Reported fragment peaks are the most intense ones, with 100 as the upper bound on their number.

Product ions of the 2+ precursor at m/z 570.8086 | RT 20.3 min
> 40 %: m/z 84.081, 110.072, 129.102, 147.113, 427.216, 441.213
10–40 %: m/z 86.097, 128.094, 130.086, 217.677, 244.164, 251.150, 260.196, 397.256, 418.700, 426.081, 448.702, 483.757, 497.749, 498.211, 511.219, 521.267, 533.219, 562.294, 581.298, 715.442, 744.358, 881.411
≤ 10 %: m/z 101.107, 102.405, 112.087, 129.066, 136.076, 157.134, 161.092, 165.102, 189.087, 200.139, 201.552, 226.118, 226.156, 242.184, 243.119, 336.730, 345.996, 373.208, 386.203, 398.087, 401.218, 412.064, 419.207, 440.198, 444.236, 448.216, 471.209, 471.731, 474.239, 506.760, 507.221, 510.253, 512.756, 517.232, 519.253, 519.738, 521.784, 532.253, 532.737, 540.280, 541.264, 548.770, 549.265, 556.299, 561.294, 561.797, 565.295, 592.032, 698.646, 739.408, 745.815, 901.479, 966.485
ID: VGMRHYHLK
Estimated confidence: strong, 95%
Monoisotopic mass: 1139.6022 Da
Mass error: +0.4 ppm
Explained intensity: 59%
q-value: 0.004
Protein: Large ribosomal subunit protein uL15 (Rpl27a, P14115)
Taxon: Mus musculus
Neutral mass: 1139.603 Da
Residues the ladder does not order: G2-R4
Assignments: y1 = 147.11 | y2 = 260.20 | y3 = 397.26 | y8²⁺ = 521.27 | b4 = 444.24 | b5 = 581.30 | b6 = 744.36 | b7 = 881.41 | b7²⁺ = 441.21 | b8²⁺ = 497.75 | y1-NH3 = 130.09 | y2-H2O = 242.18 | y8-NH3²⁺ = 512.76 | b4-NH3 = 427.22 | a2 = 129.10 | precursor-H2O²⁺ = 561.80 | precursor-NH3²⁺ = 562.29 | int. HL = 251.15 | imm K-NH3 = 84.08 | imm L/I = 86.10 | imm K = 101.11 | imm H = 110.07 | imm R-NH3 = 112.09 | imm Y = 136.08

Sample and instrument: Material from Mus musculus was analysed. Experimental condition: strain: NRAS-mutated mouse melanoma cells; material: cultured melanoma cells; medium: HAM F-12 with 10% fetal bovine serum; extract: anti-ARAF immunoprecipitation, on-bead tryptic digest. Digestion was done with trypsin. The instrument in this experiment was Q Exactive HF-X; ions were fragmented by HCD.